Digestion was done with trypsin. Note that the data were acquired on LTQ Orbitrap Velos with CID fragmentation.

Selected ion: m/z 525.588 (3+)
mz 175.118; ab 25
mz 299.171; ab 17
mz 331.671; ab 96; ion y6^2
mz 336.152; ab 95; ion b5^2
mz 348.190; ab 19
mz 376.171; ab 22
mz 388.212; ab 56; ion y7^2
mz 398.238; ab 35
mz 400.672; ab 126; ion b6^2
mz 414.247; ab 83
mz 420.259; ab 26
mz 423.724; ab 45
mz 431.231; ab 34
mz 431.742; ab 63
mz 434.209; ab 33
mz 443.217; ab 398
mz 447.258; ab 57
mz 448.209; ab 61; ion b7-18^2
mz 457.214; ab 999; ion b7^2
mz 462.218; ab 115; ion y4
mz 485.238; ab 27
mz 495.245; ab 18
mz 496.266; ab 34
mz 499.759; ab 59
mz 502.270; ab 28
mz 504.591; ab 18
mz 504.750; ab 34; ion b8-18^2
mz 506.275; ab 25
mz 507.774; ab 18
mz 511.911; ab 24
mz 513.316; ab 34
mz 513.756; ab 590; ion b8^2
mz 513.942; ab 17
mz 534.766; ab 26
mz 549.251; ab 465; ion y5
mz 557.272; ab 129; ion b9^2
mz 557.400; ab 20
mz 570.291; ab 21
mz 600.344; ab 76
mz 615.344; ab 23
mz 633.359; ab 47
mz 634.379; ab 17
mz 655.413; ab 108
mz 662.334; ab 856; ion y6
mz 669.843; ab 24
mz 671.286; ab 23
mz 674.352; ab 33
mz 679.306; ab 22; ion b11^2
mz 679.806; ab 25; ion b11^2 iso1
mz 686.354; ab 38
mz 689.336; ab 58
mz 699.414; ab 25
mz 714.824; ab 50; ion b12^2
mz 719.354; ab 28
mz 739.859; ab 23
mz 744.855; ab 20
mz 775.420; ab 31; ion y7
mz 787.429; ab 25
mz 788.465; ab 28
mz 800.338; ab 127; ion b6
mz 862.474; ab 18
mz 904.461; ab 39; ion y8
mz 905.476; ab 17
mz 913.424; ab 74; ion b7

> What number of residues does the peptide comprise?
Its length is 13 residues.

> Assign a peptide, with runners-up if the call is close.
1) RYGFM[Oxidation]EIISDEAK: 99%